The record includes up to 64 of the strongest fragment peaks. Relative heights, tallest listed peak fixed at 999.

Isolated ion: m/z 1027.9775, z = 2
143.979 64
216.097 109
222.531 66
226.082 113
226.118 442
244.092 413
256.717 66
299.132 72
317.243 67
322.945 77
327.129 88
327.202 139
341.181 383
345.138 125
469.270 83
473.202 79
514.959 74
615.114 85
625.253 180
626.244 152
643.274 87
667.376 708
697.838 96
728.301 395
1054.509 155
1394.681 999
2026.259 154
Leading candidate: NETQSTPGESELDPTKPQP
Probability: 90%
Competing matches: none
Error: -1.7 ppm
Bond coverage: 7 of 18
Precursor neutral mass: 2053.940 Da
Peak labels: 341.181 is y3 | 469.270 is y4 | 667.376 is y6 | 1394.681 is y13 | 697.838 is y13²⁺ | 244.092 is b2 | 345.138 is b3 | 473.202 is b4 | 226.118 is y2-H2O | 226.082 is b2-H2O | 327.129 is b3-H2O | 643.274 is b6-H2O | 216.097 is a2 | 327.202 is internal-PTK

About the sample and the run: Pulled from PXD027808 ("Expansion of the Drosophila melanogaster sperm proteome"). The analysed material came from Drosophila melanogaster. Experimental condition: strain: w1118; material: sperm from seminal vesicles; time: 7 days old; medium: cornmeal medium. Proteins were digested with trypsin. Recorded on Q Exactive.